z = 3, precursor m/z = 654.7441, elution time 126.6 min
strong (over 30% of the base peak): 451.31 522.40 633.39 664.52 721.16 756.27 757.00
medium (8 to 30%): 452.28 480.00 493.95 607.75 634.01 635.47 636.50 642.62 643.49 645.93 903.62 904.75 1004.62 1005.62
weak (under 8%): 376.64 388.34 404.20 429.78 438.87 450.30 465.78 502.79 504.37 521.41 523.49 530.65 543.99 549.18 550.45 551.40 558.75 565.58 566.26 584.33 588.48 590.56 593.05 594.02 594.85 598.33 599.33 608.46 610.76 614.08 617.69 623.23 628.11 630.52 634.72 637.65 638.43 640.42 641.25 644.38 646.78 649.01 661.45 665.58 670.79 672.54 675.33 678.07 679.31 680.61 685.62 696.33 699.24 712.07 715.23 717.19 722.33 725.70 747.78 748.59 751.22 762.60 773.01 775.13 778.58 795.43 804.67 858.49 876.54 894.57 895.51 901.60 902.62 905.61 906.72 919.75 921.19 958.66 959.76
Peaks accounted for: y1 at 451.31, y1 M+1 at 452.28, y6++ at 480.00, b8-H2O++ at 493.95, y2 at 522.40, y2 M+1 at 523.49, b10++ at 607.75, y3 at 635.47, y10-H2O++ at 642.62, b4 at 661.45, b11++ at 664.52, b12++ at 721.16, y4 at 748.59, b13++ at 756.27, b7 at 876.54, y6 at 958.66, y6 M+1 at 959.76, b8 at 1004.62, b8 M+1 at 1005.62
Candidate peptides:
1. [TMTpro]-VSVAGGTQPLLLAK[TMTpro] (prob. 99%)
Chemical formula: C77[13C]14H158N18[15N]4O24
Calculated monoisotopic mass: 1961.2170 Da
Error: -3.3 ppm
Matched intensity: 48%
Cleavages seen: 7 of 13
Protein match: Zinc finger homeobox protein 4 (ZFHX4, Q86UP3)
Location: 1136-1149
Measured neutral mass: 1961.210 Da
Order not shown by the fragments: V1-A4, G5-T7, P9-L10

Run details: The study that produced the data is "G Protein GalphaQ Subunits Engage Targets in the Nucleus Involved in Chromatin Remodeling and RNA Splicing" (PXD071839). Sample: Homo sapiens. Experimental condition: strain: HEK293A; material: cells; extract: streptavidin pulldown of biotinylated proteins; multiplexed conditions: Galphaq(Q209L)-TurboID, Galphaq(wild type)-TurboID, TurboID-CaaX control. Protein cleavage by trypsin. Tandem mass spectra were obtained on Orbitrap Fusion by means of CID fragmentation. The fragment scans are low resolution (about ±0.5 m/z).